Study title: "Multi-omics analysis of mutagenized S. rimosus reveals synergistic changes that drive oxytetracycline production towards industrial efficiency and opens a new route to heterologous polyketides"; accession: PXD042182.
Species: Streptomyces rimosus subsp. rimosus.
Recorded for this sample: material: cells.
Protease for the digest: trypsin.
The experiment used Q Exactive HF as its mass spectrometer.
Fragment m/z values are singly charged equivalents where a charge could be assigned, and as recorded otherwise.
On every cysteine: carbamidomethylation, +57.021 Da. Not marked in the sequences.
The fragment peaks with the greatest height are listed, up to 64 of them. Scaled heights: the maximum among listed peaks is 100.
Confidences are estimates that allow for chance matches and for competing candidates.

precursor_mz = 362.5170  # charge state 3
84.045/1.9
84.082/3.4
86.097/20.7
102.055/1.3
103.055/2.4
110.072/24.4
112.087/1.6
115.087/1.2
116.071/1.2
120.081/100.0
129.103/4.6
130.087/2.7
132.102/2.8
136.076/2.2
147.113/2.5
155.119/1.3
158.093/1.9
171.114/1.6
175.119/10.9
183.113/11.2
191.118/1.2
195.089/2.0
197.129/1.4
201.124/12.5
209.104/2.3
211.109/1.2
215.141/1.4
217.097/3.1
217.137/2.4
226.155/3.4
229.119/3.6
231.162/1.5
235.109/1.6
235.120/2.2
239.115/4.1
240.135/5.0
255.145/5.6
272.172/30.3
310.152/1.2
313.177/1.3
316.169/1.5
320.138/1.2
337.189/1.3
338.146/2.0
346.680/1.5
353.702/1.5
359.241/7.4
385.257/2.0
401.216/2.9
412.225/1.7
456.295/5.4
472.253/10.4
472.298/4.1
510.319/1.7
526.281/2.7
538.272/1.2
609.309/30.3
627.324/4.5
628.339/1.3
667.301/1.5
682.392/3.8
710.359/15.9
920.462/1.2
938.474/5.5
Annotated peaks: 84.045 = imm(E-H2O); 86.097 = imm(L/I); 102.055 = imm(E); 110.072 = imm(H); 112.087 = imm(R-NH3); 120.081 = imm(F); 158.093 = y1-NH3+; 175.119 = y1+; 197.129 = internal-LT-H2O; 201.124 = internal-DL-CO; 209.104 = internal-HA; 215.141 = internal-LT; 229.119 = internal-DL; 235.109 = a2+; 239.115 = internal-TH; 255.145 = y2-NH3+; 272.172 = y2+; 310.152 = internal-THA; 320.138 = internal-HAE-H2O; 338.146 = internal-HAE; 346.680 = y6-H2O++; 401.216 = y3+; 412.225 = y7++; 472.253 = y4+; 609.309 = y5+; 710.359 = y6+; 920.462 = y8-H2O+; 938.474 = y8+
Peptide call: FDLTHAEPR
Reliability: 99%
Modifications: none; Theoretical neutral mass: 1084.5302 Da; Mass error: -0.9 ppm; Cleavages seen: 8 of 8; Protein's organism: Streptomyces rimosus; Observed mass: 1084.529 Da; Order not fixed by the main ion series: none